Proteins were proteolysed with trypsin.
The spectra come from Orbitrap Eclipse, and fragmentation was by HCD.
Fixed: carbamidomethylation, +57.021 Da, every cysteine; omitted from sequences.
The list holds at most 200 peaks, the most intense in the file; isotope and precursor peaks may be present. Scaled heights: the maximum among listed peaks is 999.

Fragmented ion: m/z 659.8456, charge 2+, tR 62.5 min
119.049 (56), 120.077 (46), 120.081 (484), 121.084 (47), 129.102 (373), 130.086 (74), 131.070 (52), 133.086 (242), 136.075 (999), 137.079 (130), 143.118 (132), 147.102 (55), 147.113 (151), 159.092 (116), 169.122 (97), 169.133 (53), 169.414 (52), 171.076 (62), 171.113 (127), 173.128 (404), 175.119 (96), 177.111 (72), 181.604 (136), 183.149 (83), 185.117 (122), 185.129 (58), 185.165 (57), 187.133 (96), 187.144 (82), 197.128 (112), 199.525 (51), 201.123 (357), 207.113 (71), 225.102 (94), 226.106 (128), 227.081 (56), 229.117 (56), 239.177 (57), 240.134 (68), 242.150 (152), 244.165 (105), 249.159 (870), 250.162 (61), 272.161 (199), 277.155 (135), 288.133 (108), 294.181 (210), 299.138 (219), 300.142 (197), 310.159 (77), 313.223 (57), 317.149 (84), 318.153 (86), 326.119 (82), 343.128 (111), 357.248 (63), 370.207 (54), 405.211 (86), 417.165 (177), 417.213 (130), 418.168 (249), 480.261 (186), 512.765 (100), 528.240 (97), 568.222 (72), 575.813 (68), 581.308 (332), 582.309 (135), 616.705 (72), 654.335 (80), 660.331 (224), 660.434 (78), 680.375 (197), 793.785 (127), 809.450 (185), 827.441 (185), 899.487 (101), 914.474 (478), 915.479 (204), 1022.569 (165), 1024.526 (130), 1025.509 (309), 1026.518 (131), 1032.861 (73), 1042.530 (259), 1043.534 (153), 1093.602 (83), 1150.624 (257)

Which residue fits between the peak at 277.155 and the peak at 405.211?
A gap of 128.056 fits glutamine (Q), residue mass 128.059.

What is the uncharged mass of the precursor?
The value is 1317.677 Da, the product of (m/z − 1.00728) and 2.

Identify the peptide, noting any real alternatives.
{"YLQSFVTWFK": "very strong"}

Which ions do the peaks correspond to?
- 120.081: F immonium
- 121.084: F immonium+i
- 129.102: y1-H2O
- 130.086: y1-NH3
- 136.075: Y immonium
- 137.079: Y immonium+i
- 147.113: y1
- 159.092: W immonium
- 173.128: int VT-CO
- 201.123: int VT
- 242.150: int LQ
- 249.159: a2
- 250.162: a2+i
- 277.155: b2
- 288.133: int TW
- 294.181: y2
- 405.211: b3
- 480.261: y3
- 512.765: y8-H2O²⁺
- 581.308: y4
- 582.309: y4+i
- 680.375: y5
- 827.441: y6
- 914.474: y7
- 915.479: y7+i
- 1024.526: y8-H2O
- 1025.509: b8
- 1026.518: b8+i
- 1042.530: y8
- 1043.534: y8+i

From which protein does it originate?
DNA repair protein complementing XP-C cells homolog (Xpc, Q24595), residues 432 to 441.